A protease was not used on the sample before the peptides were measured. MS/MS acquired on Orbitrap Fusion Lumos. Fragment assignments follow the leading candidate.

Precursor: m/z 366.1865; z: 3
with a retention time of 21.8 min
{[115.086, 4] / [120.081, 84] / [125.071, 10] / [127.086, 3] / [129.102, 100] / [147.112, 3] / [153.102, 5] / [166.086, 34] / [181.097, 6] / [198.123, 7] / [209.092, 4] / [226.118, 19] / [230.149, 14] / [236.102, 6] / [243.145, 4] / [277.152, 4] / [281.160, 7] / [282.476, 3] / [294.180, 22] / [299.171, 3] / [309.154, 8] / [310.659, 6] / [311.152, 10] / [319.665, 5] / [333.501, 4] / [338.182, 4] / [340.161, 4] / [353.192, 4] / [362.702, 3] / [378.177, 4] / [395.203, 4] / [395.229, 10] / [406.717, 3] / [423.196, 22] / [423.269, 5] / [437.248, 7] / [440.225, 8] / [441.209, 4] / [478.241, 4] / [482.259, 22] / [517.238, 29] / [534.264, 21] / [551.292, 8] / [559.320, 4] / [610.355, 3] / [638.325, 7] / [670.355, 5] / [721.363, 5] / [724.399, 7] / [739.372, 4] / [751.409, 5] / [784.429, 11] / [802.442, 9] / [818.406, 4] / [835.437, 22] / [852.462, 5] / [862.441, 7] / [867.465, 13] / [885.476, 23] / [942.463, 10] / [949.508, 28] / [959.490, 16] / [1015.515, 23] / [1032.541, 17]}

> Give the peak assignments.
166.086 [y(1)] | 294.180 [y(2)] | 395.229 [y(3)] | 482.259 [y(4)] | 610.355 [y(5)] | 724.399 [y(6)] | 362.702 [y(6)(2+)] | 852.462 [y(7)] | 949.508 [y(8)] | 277.152 [y(2)-NH3] | 835.437 [y(7)-NH3] | 181.097 [b(2)-CH4SO] | 309.154 [b(3)-CH4SO] | 423.196 [b(4)-CH4SO] | 551.292 [b(5)-CH4SO] | 638.325 [b(6)-CH4SO] | 739.372 [b(7)-CH4SO] | 867.465 [b(8)-CH4SO] | 340.161 [PQN internal] | 120.081 [immonium F]

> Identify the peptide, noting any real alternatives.
M[Oxidation]PQNKSTKF
Confidence: 99%
Also possible: none found

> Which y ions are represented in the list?
y1, y2, y3, y4, y5, y6, y7 and y8.